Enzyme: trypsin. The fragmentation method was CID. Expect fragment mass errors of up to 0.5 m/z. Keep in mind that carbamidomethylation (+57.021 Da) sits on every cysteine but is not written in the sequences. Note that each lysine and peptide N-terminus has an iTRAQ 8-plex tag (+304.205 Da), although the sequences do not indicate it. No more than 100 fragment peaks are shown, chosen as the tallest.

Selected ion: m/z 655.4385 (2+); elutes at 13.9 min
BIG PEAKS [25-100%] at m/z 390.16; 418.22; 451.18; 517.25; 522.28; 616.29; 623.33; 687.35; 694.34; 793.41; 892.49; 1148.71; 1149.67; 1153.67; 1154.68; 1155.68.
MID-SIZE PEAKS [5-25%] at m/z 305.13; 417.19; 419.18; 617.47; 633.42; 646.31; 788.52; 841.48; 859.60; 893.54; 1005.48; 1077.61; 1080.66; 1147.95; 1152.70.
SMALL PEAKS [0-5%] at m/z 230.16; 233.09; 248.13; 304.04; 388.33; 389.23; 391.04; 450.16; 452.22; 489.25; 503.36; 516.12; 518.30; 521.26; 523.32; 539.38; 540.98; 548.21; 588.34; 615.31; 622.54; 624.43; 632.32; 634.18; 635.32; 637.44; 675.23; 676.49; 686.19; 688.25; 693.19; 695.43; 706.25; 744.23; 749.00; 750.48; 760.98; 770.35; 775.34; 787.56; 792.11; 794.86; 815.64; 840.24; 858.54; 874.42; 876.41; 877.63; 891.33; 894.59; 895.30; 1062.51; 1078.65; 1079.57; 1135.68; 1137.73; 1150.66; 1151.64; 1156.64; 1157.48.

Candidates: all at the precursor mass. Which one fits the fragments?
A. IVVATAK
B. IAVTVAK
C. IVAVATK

Chosen: A (IVVATAK).

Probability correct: 99%
Annotation: [(390.16, "a1"), (418.22, "b1"), (419.18, "b1 M+1"), (451.18, "y1"), (452.22, "y1 M+1"), (489.25, "a2"), (517.25, "b2"), (518.30, "b2 M+1"), (522.28, "y2"), (523.32, "y2 M+1"), (588.34, "a3"), (616.29, "b3"), (617.47, "b3 M+1"), (623.33, "y3"), (624.43, "y3 M+1"), (646.31, "precursor-H2O++"), (676.49, "y4-H2O"), (687.35, "b4"), (688.25, "b4 M+1"), (694.34, "y4"), (695.43, "y4 M+1"), (788.52, "b5"), (793.41, "y5"), (841.48, "b6-H2O"), (859.60, "b6"), (874.42, "y6-H2O"), (892.49, "y6"), (893.54, "y6 M+1")]